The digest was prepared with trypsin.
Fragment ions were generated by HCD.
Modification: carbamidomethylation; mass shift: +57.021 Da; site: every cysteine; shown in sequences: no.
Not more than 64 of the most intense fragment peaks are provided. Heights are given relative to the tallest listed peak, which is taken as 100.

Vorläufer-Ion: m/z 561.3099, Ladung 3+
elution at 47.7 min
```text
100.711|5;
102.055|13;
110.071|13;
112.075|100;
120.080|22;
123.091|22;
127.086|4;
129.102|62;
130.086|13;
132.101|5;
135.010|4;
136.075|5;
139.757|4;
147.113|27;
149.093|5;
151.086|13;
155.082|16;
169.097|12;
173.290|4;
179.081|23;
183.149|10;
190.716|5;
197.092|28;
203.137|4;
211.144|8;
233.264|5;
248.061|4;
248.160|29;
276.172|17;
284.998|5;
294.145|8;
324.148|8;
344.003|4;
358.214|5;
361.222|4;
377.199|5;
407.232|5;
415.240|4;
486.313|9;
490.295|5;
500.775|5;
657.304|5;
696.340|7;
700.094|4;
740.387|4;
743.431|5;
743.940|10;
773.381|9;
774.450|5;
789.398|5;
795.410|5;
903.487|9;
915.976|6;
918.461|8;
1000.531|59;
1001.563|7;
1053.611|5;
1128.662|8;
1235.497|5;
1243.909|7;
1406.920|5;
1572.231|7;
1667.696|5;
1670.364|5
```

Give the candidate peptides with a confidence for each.
[+42.0106]-PGPLFKPENGLLETK - 0.99

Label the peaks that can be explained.
112.075 → a1
129.102 → y1-H2O
1000.531 → y9
248.160 → y2
197.092 → b2
147.113 → y1
179.081 → b2-H2O
120.080 → F immonium
276.172 → internal-FK
155.082 → internal-GP
130.086 → y1-NH3
102.055 → E immonium
169.097 → a2
183.149 → internal-PL-CO
903.487 → y8
486.313 → internal-PLFK
294.145 → b3
211.144 → internal-PL
358.214 → internal-PLF
490.295 → y4
774.450 → y7
500.775 → y9^2
743.431 → y13^2
407.232 → b4
377.199 → y3
127.086 → internal-GP-CO

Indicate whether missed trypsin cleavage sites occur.
It has none.